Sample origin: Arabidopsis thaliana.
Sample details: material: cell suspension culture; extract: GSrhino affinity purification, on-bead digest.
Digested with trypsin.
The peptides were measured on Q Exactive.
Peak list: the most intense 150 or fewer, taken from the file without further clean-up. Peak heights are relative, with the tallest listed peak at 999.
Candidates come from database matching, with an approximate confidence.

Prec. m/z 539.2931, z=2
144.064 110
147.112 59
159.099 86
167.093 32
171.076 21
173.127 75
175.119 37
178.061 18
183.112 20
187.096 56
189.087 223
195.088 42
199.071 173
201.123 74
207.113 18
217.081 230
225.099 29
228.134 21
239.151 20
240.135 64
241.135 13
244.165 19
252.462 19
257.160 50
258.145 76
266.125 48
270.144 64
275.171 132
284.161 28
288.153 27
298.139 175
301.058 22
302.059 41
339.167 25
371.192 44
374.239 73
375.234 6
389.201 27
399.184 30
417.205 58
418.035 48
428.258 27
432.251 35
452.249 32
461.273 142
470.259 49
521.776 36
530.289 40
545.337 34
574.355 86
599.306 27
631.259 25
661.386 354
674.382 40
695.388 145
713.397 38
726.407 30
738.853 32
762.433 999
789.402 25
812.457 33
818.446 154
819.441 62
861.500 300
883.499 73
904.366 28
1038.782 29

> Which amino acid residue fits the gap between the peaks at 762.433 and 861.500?
The residue mass of valine (V) is 99.068, which matches the gap of 99.067.

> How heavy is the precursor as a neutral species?
Neutral mass = 2 × (m/z − 1.00728) = 1076.572 Da.

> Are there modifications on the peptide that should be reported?
No modifications to list.

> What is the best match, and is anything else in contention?
DTVTSLSVQK [almost certain, 99%]

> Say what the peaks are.
- 762.433: y7
- 661.386: y6
- 861.500: y8
- 217.081: b2
- 189.087: a2
- 298.139: b3-H2O
- 199.071: b2-H2O
- 461.273: y4
- 275.171: y2
- 574.355: y5
- 258.145: y2-NH3
- 173.127: internal TV-CO
- 201.123: internal TV
- 374.239: y3
- 147.112: y1
- 257.160: y2-H2O
- 530.289: prec-H2O++
- 399.184: b4-H2O
- 389.201: internal TVTS
- 599.306: b6-H2O
- 288.153: a3
- 228.134: internal VQ
- 183.112: internal TV-H2O